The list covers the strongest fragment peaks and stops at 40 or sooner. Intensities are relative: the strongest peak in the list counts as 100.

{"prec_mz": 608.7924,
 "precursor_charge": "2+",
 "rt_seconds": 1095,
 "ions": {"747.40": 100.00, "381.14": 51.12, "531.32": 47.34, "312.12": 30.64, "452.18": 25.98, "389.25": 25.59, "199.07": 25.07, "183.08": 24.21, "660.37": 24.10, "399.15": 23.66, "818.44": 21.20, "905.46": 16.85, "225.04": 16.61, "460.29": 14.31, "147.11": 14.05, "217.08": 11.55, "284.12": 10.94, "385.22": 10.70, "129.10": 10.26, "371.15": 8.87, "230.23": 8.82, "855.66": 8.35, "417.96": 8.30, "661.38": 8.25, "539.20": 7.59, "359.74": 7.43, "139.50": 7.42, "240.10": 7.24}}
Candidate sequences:
  [-17.0265]-QAESASEAAK[+114.0429]K [secure, 98%]
PTMs: cyclisation to pyroglutamate on the N-terminus and a diglycine remnant of ubiquitin on K10
Elemental formula: C49H81N15O21
Error: -2.4 ppm
Bonds covered: 9 of 10
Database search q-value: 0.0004
Taxon: Homo sapiens
Observed mass: 1215.570 Da
Order not shown by the fragments: Q1-A2
Identified fragments:
747.40  y6
381.14  b4-H2O
531.32  y4
312.12  b3
452.18  b5-H2O
389.25  y2
199.07  internal ES-H2O
183.08  b2
660.37  y5
399.15  b4
818.44  y7
905.46  y8
460.29  y3
147.11  y1
217.08  internal ES
284.12  a3
385.22  internal AAK[+114.0429]
129.10  y1-H2O
371.15  a4
539.20  b6-H2O

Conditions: Sample origin: Homo sapiens. The study asks how cells tolerate RNA damage caused by the chemotherapeutic nucleoside analogue azacytidine, and identifies RNF25 as a resistance factor and GCN1/GCN2 as mediators of the integrated stress response. Triple-SILAC-labelled HAP1 cells of different genotypes (control AAVS, RNF25, GCN1 or GCN2 knockout) were treated with cytidine or azacytidine for 4 hours. Labels were pooled, and ubiquitylome (diGly) and phosphoproteome enrichments were analysed. Proteins were subjected to digestion with trypsin. Fragmentation: HCD; instrument: Q Exactive Plus.